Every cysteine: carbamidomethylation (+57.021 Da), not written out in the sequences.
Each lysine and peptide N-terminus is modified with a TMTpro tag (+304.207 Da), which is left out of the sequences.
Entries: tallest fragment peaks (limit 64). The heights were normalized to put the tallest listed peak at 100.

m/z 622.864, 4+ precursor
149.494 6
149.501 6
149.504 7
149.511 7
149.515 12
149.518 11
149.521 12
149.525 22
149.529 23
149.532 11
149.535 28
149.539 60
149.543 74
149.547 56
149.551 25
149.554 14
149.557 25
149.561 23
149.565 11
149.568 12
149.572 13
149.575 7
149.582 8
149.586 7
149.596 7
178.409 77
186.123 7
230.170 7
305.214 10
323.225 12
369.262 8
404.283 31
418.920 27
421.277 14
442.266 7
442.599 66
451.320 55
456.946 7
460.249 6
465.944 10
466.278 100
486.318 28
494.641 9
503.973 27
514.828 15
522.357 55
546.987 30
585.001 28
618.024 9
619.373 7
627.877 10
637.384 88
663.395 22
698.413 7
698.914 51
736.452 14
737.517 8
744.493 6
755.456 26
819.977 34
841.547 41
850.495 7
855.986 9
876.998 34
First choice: KPHGPEAALENVDAK (prob. 99%)
Formula: C92[13C]21H185N23[15N]6O32; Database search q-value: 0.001; Stretches of unproven order: P2-H3, P5-E6
Peaks accounted for: 451.320 = y1, 522.357 = y2, 637.384 = y3, 736.452 = y4, 850.495 = y5, 737.517 = b1, 369.262 = b1++, 486.318 = b3++, 514.828 = b4++, 627.877 = b6++, 418.920 = b6+++, 663.395 = b7++, 442.599 = b7+++, 698.914 = b8++, 466.278 = b8+++, 755.456 = b9++, 503.973 = b9+++, 819.977 = b10++, 546.987 = b10+++, 876.998 = b11++, 585.001 = b11+++, 618.024 = b12+++, 619.373 = y3-H2O, 305.214 = cleaved tag

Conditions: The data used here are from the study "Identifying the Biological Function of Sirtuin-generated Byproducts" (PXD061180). Sample: Homo sapiens. Sample conditions: strain: HCT116; material: cell lysate; extract: soluble fraction after 48-58 °C heat gradient; multiplexed treatments: water control, O-acetyl-ADP-ribose, ADP-ribose, nicotinamide, NAD, AMP (1 mM each). Digestion of the proteins employed trypsin. Fragmentation was carried out by HCD, with Orbitrap Fusion Lumos as the instrument.